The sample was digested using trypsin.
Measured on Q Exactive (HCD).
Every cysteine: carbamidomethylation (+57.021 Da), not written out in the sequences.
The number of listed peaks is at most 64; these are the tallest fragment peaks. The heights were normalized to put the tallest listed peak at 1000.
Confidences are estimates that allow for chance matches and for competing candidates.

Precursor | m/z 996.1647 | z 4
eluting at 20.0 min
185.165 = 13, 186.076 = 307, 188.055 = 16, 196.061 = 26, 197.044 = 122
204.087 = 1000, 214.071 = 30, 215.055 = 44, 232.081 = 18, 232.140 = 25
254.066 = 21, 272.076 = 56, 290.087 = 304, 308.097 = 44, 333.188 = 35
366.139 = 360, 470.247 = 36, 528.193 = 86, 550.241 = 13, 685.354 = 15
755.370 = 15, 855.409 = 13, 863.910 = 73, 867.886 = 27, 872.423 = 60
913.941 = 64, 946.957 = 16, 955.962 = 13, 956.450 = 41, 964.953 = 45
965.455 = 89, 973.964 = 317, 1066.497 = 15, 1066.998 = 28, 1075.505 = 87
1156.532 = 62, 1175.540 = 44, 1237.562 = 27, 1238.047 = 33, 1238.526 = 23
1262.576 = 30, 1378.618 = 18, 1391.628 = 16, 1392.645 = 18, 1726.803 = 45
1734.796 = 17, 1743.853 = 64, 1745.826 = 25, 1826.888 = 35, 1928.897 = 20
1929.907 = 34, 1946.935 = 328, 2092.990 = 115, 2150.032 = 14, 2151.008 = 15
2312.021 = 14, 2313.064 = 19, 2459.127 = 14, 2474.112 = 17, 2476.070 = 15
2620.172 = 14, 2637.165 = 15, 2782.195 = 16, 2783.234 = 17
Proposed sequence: VLTNQESPYQN[+2237.7827]HTGR
Confidence in the match: very likely, 90%
Next best: none found
Modified residues: an N-glycan of composition HexNAc4Hex6Fuc1NeuGc1 on N11
Chemical formula: C158H253N29O89
Theoretical neutral mass: 3980.6163 Da
Matched intensity: 73%
Bonds covered: 4 of 14
Order not shown by the fragments: V1-E6, S7-N11, G14-R15
Fragment ions:
204.087	oxonium HexNAc
366.139	oxonium HexHexNAc
1946.935	Y1
973.964	Y1++
186.076	oxonium HexNAc-H2O
290.087	oxonium NeuGc-H2O
2092.990	Y1+Fuc
1075.505	Y2++
528.193	oxonium Hex2HexNAc
1743.853	Y0
1156.532	Y3++
872.423	Y0++
308.097	oxonium NeuGc
470.247	y4
333.188	y3
1237.562	Y4++
232.140	y2
2474.112	Y4
685.354	b6
755.370	b7-NH3
2312.021	Y3
2150.032	Y2
185.165	a2